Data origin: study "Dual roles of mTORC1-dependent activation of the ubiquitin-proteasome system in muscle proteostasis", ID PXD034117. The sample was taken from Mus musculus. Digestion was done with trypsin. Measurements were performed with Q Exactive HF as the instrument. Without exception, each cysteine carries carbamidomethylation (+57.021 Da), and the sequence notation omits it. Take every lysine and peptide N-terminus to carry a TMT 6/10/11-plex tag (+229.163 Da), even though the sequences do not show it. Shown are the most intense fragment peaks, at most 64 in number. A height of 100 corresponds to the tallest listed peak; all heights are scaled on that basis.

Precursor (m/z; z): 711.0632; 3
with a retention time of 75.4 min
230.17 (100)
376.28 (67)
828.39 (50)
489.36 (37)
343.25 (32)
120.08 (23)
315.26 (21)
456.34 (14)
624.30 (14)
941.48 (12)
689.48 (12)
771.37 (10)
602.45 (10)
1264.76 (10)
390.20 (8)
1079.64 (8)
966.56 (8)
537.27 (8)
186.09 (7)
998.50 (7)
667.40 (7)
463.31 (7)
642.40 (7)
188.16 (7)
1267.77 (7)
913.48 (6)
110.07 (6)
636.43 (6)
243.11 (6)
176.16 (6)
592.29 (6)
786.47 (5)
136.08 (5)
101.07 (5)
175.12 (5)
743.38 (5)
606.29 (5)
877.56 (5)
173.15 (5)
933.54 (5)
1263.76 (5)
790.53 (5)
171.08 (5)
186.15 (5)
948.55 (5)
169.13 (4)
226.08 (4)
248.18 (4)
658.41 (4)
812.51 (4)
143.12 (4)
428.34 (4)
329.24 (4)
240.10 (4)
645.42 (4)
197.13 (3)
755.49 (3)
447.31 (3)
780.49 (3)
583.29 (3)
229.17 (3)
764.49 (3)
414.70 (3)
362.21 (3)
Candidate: CFSFGIGQGASTSLIK (prob. 99%)
Mods: only the fixed ones | Theoretical neutral mass: 2130.1549 Da | Error: +6.0 ppm | Intensity explained: 61% | Source protein: von Willebrand factor A domain-containing protein 5A (Vwa5a, Q99KC8) | Protein positions: 416-431 | Order not fixed by the main ion series: Q8-A10
Fragment ions: intact tag 230.17; y1+ 376.28; b5+ 828.39; y2+ 489.36; imm(F) 120.08; b3+ 624.30; b6+ 941.48; y4+ 689.48; b4+ 771.37; y3+ 602.45; b1+ 390.20; b2+ 537.27; internal GQ 186.09; b7+ 998.50; a6+ 913.48; internal GQG 243.11; imm(Q) 101.07; a4+ 743.38; b3-H2O+ 606.29; y6+ 877.56; y5+ 790.53; a1+ 362.21